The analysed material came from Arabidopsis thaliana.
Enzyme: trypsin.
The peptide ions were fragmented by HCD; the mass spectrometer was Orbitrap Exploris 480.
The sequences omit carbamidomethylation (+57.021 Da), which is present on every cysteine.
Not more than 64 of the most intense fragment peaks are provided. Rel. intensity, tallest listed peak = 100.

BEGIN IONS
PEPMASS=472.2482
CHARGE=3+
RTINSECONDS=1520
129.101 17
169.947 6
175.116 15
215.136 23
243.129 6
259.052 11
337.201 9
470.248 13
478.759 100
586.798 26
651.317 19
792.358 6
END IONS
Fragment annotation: y1 175.116, y5++ 337.201, y8++ 478.759, y10++ 586.798, y11++ 651.317, b2 243.129, y8-NH3++ 470.248, a2 215.136
Match: IETDPADRTQLR, fairly confident
Chemical formula: C58H99N19O22 | Calculated mass: 1413.7212 Da | Mass error: +1.1 ppm | Observed mass: 1413.723 Da